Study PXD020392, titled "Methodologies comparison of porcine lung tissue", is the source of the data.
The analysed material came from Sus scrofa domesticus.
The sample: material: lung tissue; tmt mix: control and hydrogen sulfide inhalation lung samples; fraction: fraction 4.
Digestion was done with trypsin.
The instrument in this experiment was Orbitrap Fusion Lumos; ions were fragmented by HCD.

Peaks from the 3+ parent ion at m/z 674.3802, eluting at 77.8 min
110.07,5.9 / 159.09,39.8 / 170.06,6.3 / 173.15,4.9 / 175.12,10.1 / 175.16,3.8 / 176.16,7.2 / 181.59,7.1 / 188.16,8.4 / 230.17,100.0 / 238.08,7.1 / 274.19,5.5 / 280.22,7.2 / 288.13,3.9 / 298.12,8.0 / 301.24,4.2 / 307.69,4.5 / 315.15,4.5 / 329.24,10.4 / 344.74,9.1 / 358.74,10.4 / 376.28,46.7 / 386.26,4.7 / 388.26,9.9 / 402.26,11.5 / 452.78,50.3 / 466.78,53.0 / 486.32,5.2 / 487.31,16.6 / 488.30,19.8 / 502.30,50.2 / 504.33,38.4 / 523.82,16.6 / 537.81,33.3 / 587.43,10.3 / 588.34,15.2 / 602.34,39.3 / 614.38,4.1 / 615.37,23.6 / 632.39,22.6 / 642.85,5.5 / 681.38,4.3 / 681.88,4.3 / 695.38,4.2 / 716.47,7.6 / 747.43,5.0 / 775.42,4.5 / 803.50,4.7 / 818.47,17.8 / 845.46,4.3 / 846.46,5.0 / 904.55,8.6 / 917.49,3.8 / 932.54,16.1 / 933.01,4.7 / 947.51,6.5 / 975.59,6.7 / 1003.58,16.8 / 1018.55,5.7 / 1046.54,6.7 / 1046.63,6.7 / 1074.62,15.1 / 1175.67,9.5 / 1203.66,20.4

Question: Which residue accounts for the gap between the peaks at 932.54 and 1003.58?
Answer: For a gap of 71.04, the match is alanine (A), with residue mass 71.04.

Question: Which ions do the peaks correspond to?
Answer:
376.28  y1 +K[TMT6plex]
504.33  y2 +Q
632.39  y3 +Q
818.47  y4 +W
947.51  y5 +E
1018.55  y6 +A
587.43  b1 +[TMT6plex]-K[TMT6plex]
716.47  b2 +E
358.74  b2 2+
803.50  b3 +S
402.26  b3 2+
932.54  b4 +E
466.78  b4 2+
1003.58  b5 +A
502.30  b5 2+
1074.62  b6 +A
537.81  b6 2+
1203.66  b7 +E
602.34  b7 2+
695.38  b8 2+ +W
486.32  y2-H2O
487.31  y2-NH3
614.38  y3-H2O
615.37  y3-NH3
904.55  a4
975.59  a5
1046.63  a6
1175.67  a7
315.15  int WQ
159.09  immonium W
230.17  intact tag

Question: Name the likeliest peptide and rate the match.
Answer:
- [TMT6plex]-K[TMT6plex]ESEAAEWQQK[TMT6plex] (prob. 99%)

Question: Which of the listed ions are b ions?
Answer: b1, b2, b3, b4, b5, b6, b7 and b8.

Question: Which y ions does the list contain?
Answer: y1, y2, y3, y4, y5 and y6.

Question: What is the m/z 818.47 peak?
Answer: At m/z 818.47: y4, corresponding to the last 4 residues (WQQK), charge 1+.